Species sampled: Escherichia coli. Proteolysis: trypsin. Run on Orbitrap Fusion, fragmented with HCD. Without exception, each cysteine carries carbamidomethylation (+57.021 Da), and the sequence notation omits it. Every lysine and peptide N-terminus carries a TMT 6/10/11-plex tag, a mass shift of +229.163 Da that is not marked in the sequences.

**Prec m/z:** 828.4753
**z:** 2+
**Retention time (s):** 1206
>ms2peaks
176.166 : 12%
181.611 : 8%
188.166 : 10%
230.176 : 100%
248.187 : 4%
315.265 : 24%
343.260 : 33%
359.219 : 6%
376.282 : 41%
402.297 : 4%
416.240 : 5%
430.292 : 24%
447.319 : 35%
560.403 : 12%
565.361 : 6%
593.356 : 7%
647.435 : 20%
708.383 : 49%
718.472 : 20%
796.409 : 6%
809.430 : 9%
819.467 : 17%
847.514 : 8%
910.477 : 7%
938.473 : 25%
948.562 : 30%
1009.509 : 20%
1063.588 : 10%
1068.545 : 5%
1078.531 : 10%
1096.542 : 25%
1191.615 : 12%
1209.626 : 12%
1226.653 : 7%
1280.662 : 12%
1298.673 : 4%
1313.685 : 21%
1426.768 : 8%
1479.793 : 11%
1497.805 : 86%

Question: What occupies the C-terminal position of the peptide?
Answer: K, lysine.

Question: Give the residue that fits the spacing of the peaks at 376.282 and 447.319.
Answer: Peak-to-peak difference 71.037; matches alanine (A), residue mass 71.037.

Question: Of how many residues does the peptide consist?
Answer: Residues: 11.

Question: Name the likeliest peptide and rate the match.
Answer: LSYDTEASIAK
How sure: very high

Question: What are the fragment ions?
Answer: 315.27 a1 | 343.26 b1 | 376.28 y1 | 402.30 a2 | 430.29 b2 | 447.32 y2 | 560.40 y3 | 565.36 a3 | 593.36 b3 | 647.44 y4 | 708.38 b4 | 718.47 y5 | 809.43 b5 | 819.47 parent-H2O^2 | 847.51 y6 | 910.48 a6 | 938.47 b6 | 948.56 y7 | 1009.51 b7 | 1063.59 y8 | 1068.55 a8 | 1078.53 b8-H2O | 1096.54 b8 | 1191.62 b9-H2O | 1209.63 b9 | 1226.65 y9 | 1280.66 b10 | 1313.69 y10